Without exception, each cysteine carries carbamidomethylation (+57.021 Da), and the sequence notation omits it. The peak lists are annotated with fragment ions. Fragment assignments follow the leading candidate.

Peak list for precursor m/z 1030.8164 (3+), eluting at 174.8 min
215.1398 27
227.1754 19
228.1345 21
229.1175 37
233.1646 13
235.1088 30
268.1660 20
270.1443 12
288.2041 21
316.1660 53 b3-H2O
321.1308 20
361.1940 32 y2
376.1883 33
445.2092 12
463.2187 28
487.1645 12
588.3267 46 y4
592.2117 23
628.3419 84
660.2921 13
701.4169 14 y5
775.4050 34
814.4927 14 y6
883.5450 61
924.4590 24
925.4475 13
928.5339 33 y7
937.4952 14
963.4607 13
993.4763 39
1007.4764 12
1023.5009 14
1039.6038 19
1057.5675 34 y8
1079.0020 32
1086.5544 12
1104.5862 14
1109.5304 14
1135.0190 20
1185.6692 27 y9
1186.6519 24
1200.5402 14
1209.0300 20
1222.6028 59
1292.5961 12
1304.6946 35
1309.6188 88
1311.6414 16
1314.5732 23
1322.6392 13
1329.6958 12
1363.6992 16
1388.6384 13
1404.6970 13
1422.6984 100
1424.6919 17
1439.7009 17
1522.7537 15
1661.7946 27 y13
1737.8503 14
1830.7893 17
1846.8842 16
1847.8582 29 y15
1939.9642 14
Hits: {"VSFLDIMEGNHGESNCDKENLINIWR": 0.90}
Elemental formula: C132H204N38O44S2
Share of listed intensity explained: 19%
Cleavages seen: 9 of 25
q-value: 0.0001
Residues whose order the peaks leave open: V1-H11, G12-E13, S14-D17, N23-I24, W25-R26

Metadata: Species: Schistosoma mansoni. The sample: material: male head; time: adult, 45 days after mouse infection; sex: male. Enzyme used for proteolysis: trypsin.